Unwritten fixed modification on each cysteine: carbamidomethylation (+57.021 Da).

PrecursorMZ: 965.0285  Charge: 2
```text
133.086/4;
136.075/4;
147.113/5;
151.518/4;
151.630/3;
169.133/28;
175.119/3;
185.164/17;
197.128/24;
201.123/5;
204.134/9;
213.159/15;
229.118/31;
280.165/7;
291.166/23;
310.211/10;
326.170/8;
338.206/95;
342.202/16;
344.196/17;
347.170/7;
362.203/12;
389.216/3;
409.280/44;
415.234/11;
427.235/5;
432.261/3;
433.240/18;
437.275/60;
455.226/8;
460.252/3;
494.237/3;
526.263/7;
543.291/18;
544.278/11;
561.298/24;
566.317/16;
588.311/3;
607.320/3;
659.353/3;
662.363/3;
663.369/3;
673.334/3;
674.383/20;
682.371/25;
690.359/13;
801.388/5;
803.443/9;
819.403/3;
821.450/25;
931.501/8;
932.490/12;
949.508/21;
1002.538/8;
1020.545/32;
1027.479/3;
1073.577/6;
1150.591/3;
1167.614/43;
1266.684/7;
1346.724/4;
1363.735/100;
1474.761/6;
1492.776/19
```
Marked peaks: 1363.735 y13, 338.206 b3, 437.275 b4, 409.280 a4, 1167.614 y11, 1020.545 y10, 229.118 VE internal, 821.450 y8, 682.371 y13(2+), 197.128 a2, 561.298 y6, 291.166 y3, 949.508 y9, 674.383 y7, 1492.776 y14, 543.291 y6-18, 433.240 y5, 344.196 y4-18, 185.164 LV-28 internal, 342.202 LVE internal, 566.317 b5, 213.159 LV internal, 690.359 PVFAQF internal, 932.490 y9-17, 362.203 y4, 415.234 y5-18, 310.211 a3, 803.443 y8-18, 204.134 y2, 931.501 y9-18, 1002.538 y10-18, 326.170 VEP internal, 347.170 FAQ internal, 1266.684 y12, 1474.761 y14-18, 201.123 VE-28 internal, 147.113 y1, 460.252 AQFI internal, 663.369 b6, 494.237 FAQF internal, 389.216 QFI internal, 1150.591 y11-17
Best hit: [Gln->pyro-Glu]-QILVEPVFAQFIQAASGK [very strong, 99%]
Chemical formula: C91H141N21O25; Mass error: +0.9 ppm; Bonds covered: 15 of 17; Organism: Ectocarpus siliculosus; Observed mass: 1928.042 Da

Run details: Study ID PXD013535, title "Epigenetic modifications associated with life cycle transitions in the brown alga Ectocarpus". Material from Ectocarpus siliculosus was analysed. Conditions of this sample: strain: Ec32; material: histones from isolated nuclei; extract: acid-extracted histones, SDS-PAGE gel band, protease digest. The digestion used trypsin. These are HCD spectra acquired on Q Exactive HF-X.